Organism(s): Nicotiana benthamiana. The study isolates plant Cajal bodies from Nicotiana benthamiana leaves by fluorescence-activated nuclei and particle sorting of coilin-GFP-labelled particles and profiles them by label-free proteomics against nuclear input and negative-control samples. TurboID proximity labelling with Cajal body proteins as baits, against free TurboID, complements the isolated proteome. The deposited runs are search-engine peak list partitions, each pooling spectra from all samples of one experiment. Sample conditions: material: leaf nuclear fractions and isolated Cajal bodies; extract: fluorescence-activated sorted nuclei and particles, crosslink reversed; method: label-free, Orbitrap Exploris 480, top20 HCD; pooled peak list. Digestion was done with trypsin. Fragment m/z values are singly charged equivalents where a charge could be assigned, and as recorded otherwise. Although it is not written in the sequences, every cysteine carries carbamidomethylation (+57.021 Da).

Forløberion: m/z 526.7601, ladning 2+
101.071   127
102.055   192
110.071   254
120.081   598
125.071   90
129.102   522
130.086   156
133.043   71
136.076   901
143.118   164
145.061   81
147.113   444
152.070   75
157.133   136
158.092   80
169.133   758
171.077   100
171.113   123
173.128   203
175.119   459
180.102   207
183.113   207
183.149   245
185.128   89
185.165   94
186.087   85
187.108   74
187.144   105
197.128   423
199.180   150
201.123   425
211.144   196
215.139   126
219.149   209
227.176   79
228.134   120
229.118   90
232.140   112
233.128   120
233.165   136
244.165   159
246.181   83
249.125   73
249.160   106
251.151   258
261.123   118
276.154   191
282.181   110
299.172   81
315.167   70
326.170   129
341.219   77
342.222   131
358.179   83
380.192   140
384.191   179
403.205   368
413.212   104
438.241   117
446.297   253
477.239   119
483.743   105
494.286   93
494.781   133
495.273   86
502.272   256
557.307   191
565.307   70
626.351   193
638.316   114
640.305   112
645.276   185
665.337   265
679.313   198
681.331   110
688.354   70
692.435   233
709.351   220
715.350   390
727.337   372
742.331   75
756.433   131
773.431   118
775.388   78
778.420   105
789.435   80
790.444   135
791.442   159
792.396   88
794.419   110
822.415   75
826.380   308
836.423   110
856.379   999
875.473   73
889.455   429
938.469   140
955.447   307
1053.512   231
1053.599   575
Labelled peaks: 175.119: y1 +R | 232.140: y2 +G | 477.239: y5 +SSA | 640.305: y6 +Y | 727.337: y7 +S | 856.379: y8 +E | 955.447: y9 +V | 197.128: b2 +PV | 326.170: b3 +E | 158.092: y1-NH3 | 169.133: a2 | 102.055: Imm-E | 136.076: Imm-Y
Top hit: PVESYSSAGR (highly likely, 90%)
Chemical formula: C44H69N13O17 | Monoisotopic mass: 1051.4934 Da | Intensity explained: 25% | Cleavages seen: 7 of 9 | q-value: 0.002 | From protein: Uncharacterized protein LOC107761629 (LOC107761629, A0AC58T9L0) | Location: 453-462 | Peptide ends: one end was not made by the enzyme | Order not fixed by the main ion series: S6-A8